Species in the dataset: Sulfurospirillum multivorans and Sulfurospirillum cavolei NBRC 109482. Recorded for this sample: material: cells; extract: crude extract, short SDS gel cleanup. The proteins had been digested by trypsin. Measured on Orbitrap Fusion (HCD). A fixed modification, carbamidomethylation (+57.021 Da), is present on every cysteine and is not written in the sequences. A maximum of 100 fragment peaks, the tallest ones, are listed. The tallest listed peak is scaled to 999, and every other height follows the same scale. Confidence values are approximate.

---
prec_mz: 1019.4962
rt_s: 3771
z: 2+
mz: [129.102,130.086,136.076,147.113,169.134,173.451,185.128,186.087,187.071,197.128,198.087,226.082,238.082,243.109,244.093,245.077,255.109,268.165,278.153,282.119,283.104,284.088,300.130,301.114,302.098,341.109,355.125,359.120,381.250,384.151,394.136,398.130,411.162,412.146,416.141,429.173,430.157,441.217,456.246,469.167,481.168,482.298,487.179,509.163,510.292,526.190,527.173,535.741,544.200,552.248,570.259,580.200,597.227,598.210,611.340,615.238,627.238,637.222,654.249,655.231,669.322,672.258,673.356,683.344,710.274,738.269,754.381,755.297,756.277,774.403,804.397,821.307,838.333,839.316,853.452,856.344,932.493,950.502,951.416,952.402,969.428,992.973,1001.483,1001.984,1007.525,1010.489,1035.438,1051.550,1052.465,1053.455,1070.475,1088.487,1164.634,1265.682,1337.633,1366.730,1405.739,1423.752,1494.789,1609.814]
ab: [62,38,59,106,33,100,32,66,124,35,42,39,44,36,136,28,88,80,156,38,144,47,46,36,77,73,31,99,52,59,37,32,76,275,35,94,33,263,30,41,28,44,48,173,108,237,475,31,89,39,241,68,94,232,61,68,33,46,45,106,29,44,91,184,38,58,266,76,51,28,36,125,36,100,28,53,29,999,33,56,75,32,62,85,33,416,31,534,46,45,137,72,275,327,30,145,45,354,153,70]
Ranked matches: {"QGGGEDAGTTLTPVALEYMK": "almost certain"}
Mods: none | Calculated monoisotopic mass: 2036.9725 Da | Precursor error: +2.6 ppm | Explained intensity: 80% | Protein's organism: Sulfurospirillum multivorans | Precursor neutral mass: 2036.978 Da | Residues whose order the peaks leave open: Q1-G2
What each peak is: y1 (147.113); y2 (278.153); y3 (441.217); y4 (570.259); y5 (683.344); y6 (754.381); y7 (853.452); y8 (950.502); y9 (1051.550); y10 (1164.634); y11 (1265.682); y12 (1366.730); y13 (1423.752); y14 (1494.789); y15 (1609.814); b2 (186.087); b3 (243.109); b4 (300.130); b5 (429.173); b6 (544.200); b7 (615.238); b8 (672.258); b12 (1088.487); y1-H2O (129.102); y1-NH3 (130.086); y4-H2O (552.248); y8-H2O (932.493); y13-H2O (1405.739); b3-NH3 (226.082); b4-H2O (282.119); b4-NH3 (283.104); b5-H2O (411.162); b5-NH3 (412.146); b6-H2O (526.190); b6-NH3 (527.173); b7-H2O (597.227); b7-NH3 (598.210); b8-H2O (654.249); b8-NH3 (655.231); b9-H2O (755.297); b9-NH3 (756.277); b10-H2O (856.344); b11-H2O (969.428); b12-H2O (1070.475); b15-H2O (1337.633); prec-H2O^2 (1010.489); internal-PV-CO (169.134); internal-AL (185.128); internal-GE (187.071); internal-PV (197.128); internal-GGE (244.093); internal-ED (245.077); internal-PVA (268.165); internal-GED-H2O (284.088); internal-GGGE (301.114); internal-GED (302.098); internal-GGED (359.120); internal-PVAL (381.250); internal-PVALE (510.292); internal-PVALEY (673.356); immonium Y (136.076)